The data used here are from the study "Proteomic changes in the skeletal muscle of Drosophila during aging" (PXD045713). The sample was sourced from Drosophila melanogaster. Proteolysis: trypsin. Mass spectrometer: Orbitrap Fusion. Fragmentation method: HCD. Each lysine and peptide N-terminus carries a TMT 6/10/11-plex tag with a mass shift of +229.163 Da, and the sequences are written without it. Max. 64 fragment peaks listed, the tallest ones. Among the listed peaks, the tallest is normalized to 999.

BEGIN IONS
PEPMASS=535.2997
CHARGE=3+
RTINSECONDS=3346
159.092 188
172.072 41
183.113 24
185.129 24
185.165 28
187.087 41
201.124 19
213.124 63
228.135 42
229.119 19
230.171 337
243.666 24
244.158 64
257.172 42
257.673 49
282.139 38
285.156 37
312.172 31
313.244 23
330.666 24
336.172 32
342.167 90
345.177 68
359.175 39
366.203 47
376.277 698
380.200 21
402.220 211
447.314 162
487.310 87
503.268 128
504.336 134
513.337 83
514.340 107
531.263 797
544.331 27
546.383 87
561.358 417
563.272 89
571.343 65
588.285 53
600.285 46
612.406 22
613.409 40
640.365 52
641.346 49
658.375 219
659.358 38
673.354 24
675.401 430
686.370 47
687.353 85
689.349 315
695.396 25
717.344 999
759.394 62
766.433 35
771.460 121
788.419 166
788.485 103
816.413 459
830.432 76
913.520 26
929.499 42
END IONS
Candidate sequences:
* GDEWVINGQK [high, 99%]
Modified residues: only the fixed ones | Elemental formula: C66[13C]8H116N16[15N]2O21 | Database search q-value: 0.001 | Protein match: Medium-chain specific acyl-CoA dehydrogenase, mitochondrial (Mcad, Q9VSA3) | Location: 176-185 | Order not fixed by the main ion series: none
Fragment matches: 159.092 immonium W | 172.072 int. NG | 228.135 int. IN | 230.171 tag ion | 244.158 y2-NH3++ | 285.156 int. ING | 376.277 y1 | 402.220 b2 | 487.310 y2-NH3 | 503.268 a3 | 504.336 y2 | 531.263 b3 | 544.331 y3-NH3 | 561.358 y3 | 658.375 y4-NH3 | 659.358 y9++ | 675.401 y4 | 689.349 a4 | 717.344 b4 | 771.460 y5-NH3 | 788.419 a5 | 788.485 y5 | 816.413 b5 | 929.499 b6